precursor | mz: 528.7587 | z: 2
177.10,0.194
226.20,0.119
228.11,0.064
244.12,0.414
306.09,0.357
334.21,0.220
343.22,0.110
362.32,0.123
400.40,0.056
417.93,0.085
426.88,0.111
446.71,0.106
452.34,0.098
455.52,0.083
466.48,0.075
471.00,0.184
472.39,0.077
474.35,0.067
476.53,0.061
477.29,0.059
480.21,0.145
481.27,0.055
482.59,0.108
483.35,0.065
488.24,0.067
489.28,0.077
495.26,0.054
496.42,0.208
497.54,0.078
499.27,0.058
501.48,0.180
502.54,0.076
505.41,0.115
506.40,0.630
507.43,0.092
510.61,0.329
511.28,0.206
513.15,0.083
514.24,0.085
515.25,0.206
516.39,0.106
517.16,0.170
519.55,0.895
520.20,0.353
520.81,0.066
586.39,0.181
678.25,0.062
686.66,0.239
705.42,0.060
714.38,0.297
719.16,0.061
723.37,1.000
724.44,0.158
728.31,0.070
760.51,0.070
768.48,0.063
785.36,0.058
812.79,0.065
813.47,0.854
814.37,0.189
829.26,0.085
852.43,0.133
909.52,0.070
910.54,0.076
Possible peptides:
1. [Carbamidomethyl]-FEHNEVPK [high, 85%]
Modified residues: carbamidomethylation on the N-terminus | Molecular formula: C47H69N13O15 | Theoretical neutral mass: 1055.5036 Da | Error: -0.7 ppm | Explained intensity: 53% | Bond coverage: 7 of 7 | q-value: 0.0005 | Species: Staphylococcus aureus | Observed mass: 1055.503 Da | Residues the ladder does not order: none
Explained peaks: {"a1": 177.10, "y2-H2O": 226.20, "y2": 244.12, "a2": 306.09, "b2": 334.21, "y3": 343.22, "y6++": 362.32, "y7++": 426.88, "b3": 471.00, "y4": 472.39, "parent-H2O++": 519.55, "y5": 586.39, "y6-H2O": 705.42, "b5": 714.38, "y6": 723.37, "y6 isotope": 724.44, "a6": 785.36, "b6": 813.47, "b6 isotope": 814.37, "y7": 852.43, "b7": 910.54}

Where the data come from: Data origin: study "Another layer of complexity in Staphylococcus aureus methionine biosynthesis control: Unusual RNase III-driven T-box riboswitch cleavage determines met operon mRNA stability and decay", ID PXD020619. Sample organism: Staphylococcus aureus subsp. aureus str. Newman. Experimental condition: strain: Newman; material: cells; medium: chemically defined medium without methionine; treatment: methionine addition after methionine deprivation; dose: 10 mM methionine; time: 60 min after methionine addition; method: Orbitrap Elite, label-free. For digestion, trypsin was used. The fragmentation method was CID. Fragment tolerance: 0.5 m/z.